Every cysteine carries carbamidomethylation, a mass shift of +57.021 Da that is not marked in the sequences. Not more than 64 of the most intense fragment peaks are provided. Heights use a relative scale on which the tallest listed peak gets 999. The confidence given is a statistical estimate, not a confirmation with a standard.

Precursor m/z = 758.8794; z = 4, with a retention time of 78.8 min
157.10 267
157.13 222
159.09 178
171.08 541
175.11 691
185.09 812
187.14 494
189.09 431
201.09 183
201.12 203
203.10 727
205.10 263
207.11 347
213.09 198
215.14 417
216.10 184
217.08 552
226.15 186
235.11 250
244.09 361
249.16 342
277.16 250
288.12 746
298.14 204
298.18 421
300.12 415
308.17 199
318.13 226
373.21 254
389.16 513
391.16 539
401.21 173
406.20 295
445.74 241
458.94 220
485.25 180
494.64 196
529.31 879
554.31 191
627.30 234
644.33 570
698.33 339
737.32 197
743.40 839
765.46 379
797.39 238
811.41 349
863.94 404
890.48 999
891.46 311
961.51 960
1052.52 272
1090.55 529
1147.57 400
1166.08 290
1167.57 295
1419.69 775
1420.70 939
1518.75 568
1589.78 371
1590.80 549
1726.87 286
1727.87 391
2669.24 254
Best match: TTITSEAINEFVHAVGNTGEAFVDRPEK
Confidence in the match: 90%
Next best: n/a
Modified residues: none | Chemical formula: C132H206N36O46 | Precursor mass error: -0.1 ppm | Bonds covered: 13 of 27 | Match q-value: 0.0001 | Source protein: Fatty acid synthase subunit beta (MMYC01_208574, A0A175W241) | Location: 1308-1335 | Residues the ladder does not order: I3-V12, G16-T18, P26-K28
Labelled peaks: internal VG 157.10; internal TS-H2O 171.08; a2 175.11; b2-H2O 185.09; internal TI-CO 187.14; internal TS 189.09; internal EA 201.09; b2 203.10; internal TI 215.14; internal NT 216.10; internal SE 217.08; internal NE 244.09; internal SEA 288.12; b3-H2O 298.18; internal TSE-H2O 300.12; internal TSE 318.13; y3 373.21; internal TSEA 389.16; internal NEF 391.16; y7++ 445.74; y4 529.31; y5 644.33; y6 743.40; y16++ 863.94; y7 890.48; y8 961.51; y9 1090.55; y10 1147.57; y13 1419.69; y13 isotope 1420.70; y14 1518.75; y15 1589.78; y16 1726.87; y16 isotope 1727.87

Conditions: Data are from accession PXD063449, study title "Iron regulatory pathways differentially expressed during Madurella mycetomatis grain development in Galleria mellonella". The sample under study is from Madurella mycetomatis. Recorded for this sample: strain: MM55; material: mycelia; treatment: iron limitation; time: 7 days; medium: iron-deplete yeast nitrogen base with glucose and glutamine, pH 6.5; extract: SDS lysate, FASP tryptic digest. Proteins were cut into peptides with trypsin. Instrument: Q Exactive (fragmentation by HCD).